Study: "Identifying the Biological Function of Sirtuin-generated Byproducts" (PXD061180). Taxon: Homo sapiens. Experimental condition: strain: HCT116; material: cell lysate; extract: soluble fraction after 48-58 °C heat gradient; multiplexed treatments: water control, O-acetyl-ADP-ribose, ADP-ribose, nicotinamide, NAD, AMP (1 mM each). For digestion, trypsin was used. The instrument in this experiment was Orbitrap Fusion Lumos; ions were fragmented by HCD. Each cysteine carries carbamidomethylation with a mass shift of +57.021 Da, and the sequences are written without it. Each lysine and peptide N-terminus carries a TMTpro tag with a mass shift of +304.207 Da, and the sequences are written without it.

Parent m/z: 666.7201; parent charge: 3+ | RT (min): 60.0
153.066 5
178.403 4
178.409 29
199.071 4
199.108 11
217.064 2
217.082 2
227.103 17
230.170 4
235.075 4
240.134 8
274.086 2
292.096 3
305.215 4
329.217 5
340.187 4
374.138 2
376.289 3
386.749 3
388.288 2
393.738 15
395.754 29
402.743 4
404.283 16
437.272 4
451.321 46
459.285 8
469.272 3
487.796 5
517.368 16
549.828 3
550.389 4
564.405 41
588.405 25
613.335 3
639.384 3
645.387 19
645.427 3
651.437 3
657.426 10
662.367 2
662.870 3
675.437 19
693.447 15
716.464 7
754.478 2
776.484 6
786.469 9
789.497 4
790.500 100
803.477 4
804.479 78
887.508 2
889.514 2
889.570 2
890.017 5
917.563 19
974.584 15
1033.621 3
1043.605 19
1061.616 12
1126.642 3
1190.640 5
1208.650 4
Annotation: 451.32 is y1+ +K, 564.41 is y2+ +L, 693.45 is y3+ +E, 790.50 is y4+ +P, 395.75 is y4++, 469.27 is y5++ +M(+15.99), 662.37 is y9++, 404.28 is b1+ +V, 517.37 is b2+ +I, 588.41 is b3+ +A, 675.44 is b4+ +S, 804.48 is b5+ +E, 917.56 is b6+ +L, 974.58 is b7+ +G, 1061.62 is b8+ +S, 1208.65 is b9+ +M(+15.99), 386.75 is y4-H2O++, 437.27 is y5-CH4SO++, 657.43 is b4-H2O+, 786.47 is b5-H2O+, 1043.61 is b8-H2O+, 1190.64 is b9-H2O+, 376.29 is a1+, 776.48 is a5+, 889.57 is a6+, 1033.62 is a8+, 645.39 is precursor-CH4SO+++, 199.07 is int(SE-H2O), 199.11 is int(PE-CO), 217.06 is int(SM(+15.99)-H2O), 217.08 is int(SE), 227.10 is int(PE), 235.08 is int(SM(+15.99)), 274.09 is int(GSM(+15.99)-H2O), 292.10 is int(GSM(+15.99)), 340.19 is int(PEL), 374.14 is int(M(+15.99)PE), 305.22 is tag ion, 662.87 is y9++ isotope
ID: VIASELGSM(+15.99)PELK (99%)
Chemical formula: C76[13C]14H154N16[15N]4O27S
Mass error: +1.0 ppm
Cleavages seen: 12 of 12
Taxon: Homo sapiens
Residues the ladder does not order: none